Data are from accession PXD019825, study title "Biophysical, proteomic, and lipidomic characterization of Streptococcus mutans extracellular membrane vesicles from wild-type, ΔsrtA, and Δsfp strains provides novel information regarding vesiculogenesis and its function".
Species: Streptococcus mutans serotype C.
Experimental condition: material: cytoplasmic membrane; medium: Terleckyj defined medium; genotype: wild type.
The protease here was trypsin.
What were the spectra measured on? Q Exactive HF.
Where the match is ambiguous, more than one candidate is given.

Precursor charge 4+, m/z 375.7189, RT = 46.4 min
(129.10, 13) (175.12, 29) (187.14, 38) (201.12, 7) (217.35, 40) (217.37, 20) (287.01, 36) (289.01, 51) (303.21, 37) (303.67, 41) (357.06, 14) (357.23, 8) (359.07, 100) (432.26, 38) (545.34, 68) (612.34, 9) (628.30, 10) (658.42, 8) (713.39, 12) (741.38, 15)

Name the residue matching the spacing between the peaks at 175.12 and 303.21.
The match is lysine (K): gap 128.09, residue mass 128.09.

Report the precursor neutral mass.
That works out to 1498.846 Da: (m/z − 1.00728) × 4.

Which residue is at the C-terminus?
R, that is, arginine.

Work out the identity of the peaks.
y_1 (175.12), y_2 (303.21), y_3 (432.26), y_4 (545.34), y_5 (658.42), b_6 (713.39), a_2 (187.14)

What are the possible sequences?
TLRDLNEIIEKR
Confidence: 99%

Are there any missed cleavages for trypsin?
2 altogether: after R3 and K11.

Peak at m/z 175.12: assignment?
m/z 175.12 is assigned as y_1, that is, the last residue (R), charge 1+.

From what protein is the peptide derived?
SMEK domain-containing protein (SMU_1773c, Q8DSK8), residues 25 to 36.

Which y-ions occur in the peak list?
y1, y2, y3, y4 and y5.